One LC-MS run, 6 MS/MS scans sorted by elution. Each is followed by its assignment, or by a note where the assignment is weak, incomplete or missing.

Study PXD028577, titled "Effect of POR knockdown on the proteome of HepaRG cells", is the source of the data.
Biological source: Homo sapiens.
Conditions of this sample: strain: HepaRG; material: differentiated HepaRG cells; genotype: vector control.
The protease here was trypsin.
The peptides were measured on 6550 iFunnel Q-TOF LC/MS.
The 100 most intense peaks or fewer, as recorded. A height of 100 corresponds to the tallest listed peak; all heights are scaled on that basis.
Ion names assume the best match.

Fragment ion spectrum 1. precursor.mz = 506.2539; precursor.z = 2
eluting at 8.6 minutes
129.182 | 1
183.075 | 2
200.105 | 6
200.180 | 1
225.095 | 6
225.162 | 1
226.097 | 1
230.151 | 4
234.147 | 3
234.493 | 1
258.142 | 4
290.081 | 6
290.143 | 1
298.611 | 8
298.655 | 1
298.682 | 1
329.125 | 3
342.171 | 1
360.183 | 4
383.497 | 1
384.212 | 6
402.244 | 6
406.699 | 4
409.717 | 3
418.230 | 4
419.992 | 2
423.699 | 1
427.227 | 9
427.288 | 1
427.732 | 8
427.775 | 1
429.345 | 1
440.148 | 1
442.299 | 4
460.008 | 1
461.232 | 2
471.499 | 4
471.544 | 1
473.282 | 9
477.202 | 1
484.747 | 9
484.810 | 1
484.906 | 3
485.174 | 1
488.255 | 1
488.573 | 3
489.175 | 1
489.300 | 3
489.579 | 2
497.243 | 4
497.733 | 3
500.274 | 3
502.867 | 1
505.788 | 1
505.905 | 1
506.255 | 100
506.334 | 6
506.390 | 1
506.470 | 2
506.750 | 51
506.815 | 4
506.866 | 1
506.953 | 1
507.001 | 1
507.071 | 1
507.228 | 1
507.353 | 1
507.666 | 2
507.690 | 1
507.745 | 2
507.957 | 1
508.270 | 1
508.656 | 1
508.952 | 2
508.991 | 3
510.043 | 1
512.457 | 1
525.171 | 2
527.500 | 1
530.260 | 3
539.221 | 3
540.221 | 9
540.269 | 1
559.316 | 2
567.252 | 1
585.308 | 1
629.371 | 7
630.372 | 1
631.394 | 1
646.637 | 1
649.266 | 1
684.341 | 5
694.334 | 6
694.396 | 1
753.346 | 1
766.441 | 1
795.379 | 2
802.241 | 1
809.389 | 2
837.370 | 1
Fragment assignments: y8++ 427.227; y4+ 473.282; y8++ M+1 427.732; y6+ 629.371; y3+ 402.244; y8-H2O++ 418.230; precursor-H2O++ 497.243; precursor-NH3++ 497.733; b5+ 539.221; a8+ 809.389; y6+ M+1 630.372; b8+ 837.370; y7+ 766.441; b4+ 440.148
Proposed peptides:
1) (+43.01)-DSHGVAQVR (30%)

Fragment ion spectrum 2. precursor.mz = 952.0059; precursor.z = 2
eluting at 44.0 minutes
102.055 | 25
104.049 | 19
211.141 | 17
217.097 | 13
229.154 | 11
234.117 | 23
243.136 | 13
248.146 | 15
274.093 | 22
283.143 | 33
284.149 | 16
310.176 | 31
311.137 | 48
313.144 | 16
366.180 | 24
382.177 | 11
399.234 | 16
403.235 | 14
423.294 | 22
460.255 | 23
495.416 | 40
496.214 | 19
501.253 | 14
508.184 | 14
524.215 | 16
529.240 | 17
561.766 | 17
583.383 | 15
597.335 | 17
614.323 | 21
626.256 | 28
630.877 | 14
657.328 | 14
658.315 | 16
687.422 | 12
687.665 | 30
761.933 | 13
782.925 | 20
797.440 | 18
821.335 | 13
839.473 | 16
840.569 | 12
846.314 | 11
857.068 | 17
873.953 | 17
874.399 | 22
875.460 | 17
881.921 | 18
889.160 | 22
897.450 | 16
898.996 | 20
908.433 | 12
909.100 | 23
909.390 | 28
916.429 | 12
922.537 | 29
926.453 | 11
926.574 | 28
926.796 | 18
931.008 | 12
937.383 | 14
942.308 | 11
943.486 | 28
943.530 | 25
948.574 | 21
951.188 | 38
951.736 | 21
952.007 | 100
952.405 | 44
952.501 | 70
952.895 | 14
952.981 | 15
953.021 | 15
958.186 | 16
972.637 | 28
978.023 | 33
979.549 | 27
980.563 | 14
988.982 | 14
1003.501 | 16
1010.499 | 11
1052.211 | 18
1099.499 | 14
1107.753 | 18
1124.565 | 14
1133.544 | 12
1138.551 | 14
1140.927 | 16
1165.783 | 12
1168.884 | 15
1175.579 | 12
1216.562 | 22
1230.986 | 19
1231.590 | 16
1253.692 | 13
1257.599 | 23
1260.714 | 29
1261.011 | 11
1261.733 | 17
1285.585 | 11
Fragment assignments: precursor++ 952.007; precursor++ M+1 952.501; b2+ 311.137; a2+ 283.143; y2+ 310.176; y8+ 922.537; y12+ 1260.714; precursor-NH3++ 943.486; b5-NH3+ 626.256; y9+ 979.549; b15++ 797.440; b4+ 529.240; y12++ 630.877; b3+ 382.177
Proposed peptides:
1) FYAFNPLAGGLLTGK(+43.01)YK (30%)
2) FYAFNPLAGGLLTGKYK(+43.01) (10%)
These differ only in where the modification sits.

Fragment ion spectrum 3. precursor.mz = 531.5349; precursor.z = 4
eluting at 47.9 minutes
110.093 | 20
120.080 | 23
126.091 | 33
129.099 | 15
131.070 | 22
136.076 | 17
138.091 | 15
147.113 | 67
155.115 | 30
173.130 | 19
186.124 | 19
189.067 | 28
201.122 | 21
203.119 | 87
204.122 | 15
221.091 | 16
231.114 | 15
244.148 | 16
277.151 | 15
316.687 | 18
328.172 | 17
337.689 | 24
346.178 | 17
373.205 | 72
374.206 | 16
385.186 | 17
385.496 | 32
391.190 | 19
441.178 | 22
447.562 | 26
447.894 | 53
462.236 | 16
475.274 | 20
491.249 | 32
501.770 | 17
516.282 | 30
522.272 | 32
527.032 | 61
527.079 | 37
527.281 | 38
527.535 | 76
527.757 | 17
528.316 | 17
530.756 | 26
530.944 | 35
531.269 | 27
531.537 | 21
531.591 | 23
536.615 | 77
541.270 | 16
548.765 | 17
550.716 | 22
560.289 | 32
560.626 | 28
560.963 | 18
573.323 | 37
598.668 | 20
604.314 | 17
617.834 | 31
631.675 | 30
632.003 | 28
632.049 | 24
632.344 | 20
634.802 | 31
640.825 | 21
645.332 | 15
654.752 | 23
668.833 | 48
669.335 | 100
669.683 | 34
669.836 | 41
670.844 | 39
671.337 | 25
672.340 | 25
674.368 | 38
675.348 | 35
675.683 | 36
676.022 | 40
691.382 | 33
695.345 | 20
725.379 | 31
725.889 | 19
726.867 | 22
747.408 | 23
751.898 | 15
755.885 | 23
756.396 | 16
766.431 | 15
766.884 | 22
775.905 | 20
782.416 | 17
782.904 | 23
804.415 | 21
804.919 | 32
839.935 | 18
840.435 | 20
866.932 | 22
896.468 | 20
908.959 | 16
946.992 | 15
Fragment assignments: none made
Proposed peptides: no confident match

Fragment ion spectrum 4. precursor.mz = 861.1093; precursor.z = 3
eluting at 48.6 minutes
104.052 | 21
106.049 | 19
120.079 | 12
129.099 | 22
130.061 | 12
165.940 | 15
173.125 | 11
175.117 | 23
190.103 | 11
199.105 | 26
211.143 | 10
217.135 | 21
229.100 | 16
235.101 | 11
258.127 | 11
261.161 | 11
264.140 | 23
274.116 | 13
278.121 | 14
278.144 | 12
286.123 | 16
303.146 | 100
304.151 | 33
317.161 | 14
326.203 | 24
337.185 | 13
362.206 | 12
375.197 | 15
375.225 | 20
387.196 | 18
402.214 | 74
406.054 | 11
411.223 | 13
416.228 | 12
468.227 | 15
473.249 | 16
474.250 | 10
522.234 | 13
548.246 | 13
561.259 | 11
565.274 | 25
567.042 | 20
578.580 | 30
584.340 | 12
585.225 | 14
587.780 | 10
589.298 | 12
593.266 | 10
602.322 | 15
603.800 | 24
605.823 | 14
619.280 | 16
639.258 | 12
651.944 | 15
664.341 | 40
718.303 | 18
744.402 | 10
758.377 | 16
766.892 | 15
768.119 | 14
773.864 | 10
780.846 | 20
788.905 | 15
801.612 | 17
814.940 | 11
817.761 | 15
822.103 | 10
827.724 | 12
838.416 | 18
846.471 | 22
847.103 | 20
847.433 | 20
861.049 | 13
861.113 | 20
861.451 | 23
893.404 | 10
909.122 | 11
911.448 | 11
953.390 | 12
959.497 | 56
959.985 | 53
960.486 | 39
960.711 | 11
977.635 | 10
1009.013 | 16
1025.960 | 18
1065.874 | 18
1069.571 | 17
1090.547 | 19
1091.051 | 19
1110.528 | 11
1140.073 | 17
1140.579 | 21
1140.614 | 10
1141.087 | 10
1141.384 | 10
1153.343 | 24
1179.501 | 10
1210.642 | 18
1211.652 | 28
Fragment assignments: b2+ 303.146; b3+ 402.214; y17++ 959.497; b5+ 664.341; b2+ M+1 304.151; b4+ 565.274; b11-H2O++ 603.800; y1-H2O+ 129.099; imm(M) 104.052; y20++ M+1 1140.579; y19++ 1090.547; y19++ M+1 1091.051; y10+ 1210.642; y20++ 1140.073; y13++ 758.377; b2-NH3+ 286.123; y18++ 1009.013; y10++ 605.823; b4-NH3+ 548.246; internal VYV 362.206; imm(F) 120.079; internal PTGFSA 561.259; y20++ M+2 1141.087
Proposed peptides:
1) (+43.01)-MKVYVPTGFSAFPFELLHTPEK (25%)
2) MK(+43.01)VYVPTGFSAFPFELLHTPEK (15%)
These differ only in where the modification sits.

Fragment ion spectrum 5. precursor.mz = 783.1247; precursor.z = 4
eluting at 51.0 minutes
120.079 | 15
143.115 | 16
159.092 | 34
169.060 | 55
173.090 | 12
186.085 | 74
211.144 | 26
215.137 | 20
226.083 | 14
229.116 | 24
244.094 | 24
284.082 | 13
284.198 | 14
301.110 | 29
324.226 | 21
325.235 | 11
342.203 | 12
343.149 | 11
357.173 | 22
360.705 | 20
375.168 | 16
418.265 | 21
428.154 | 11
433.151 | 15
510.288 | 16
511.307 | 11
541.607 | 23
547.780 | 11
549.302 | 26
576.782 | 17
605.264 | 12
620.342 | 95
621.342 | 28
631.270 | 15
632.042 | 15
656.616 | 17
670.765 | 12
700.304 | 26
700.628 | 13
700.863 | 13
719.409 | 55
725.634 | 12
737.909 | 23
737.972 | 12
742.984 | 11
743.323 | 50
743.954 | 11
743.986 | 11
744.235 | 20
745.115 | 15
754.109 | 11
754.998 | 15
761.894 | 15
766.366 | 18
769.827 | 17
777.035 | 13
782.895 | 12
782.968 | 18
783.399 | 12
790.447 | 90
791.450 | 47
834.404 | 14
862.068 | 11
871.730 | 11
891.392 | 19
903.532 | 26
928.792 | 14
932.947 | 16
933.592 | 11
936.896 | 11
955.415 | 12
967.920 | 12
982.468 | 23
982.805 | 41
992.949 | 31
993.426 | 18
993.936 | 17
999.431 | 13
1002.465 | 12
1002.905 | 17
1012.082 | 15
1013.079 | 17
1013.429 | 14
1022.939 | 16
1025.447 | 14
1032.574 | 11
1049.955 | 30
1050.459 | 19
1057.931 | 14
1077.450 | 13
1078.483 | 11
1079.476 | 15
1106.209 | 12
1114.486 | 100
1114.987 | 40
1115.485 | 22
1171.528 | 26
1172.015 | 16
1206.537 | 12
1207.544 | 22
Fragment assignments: none made
Proposed peptides: none found

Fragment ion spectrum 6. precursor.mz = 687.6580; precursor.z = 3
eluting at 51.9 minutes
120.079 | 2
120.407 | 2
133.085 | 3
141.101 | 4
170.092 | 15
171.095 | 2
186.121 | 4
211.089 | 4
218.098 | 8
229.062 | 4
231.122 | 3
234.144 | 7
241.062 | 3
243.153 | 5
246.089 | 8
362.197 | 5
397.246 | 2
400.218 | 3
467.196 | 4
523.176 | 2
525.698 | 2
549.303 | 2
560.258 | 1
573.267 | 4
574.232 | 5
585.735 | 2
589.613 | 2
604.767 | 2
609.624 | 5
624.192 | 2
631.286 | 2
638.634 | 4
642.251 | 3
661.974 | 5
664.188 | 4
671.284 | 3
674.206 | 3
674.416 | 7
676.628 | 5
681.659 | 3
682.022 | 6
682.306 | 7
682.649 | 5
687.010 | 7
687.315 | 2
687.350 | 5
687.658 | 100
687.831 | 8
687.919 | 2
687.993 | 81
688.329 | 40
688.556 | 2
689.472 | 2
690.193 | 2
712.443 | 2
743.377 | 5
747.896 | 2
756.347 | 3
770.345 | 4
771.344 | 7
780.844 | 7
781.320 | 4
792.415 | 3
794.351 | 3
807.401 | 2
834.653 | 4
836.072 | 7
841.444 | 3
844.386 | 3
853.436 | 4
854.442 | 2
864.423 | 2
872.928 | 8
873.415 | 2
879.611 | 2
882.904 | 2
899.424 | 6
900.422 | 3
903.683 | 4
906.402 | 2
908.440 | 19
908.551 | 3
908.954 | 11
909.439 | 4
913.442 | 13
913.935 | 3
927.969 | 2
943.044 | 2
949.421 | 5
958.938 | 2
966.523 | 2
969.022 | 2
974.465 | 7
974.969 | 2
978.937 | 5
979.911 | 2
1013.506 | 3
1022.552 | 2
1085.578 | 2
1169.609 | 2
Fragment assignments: precursor+++ 687.658; precursor+++ M+1 687.993; precursor+++ M+2 688.329; y15++ 908.440; b2+ 246.089; y14++ 872.928; a2+ 218.098; y2+ 234.144; y15-H2O++ 899.424; y3+ 362.197; b5+ 574.232; b2-NH3+ 229.062; y7+ 853.436; precursor-H2O+++ 681.659; y7+ M+1 854.442; y8+ 966.523; y10++ 631.286
Proposed peptides:
1) NMAEQIIQEIYSQIQSK plus a calcium ion in place of two protons (+37.947 Da), site not determined (90%)
From protein: Transketolase (TKT, P29401)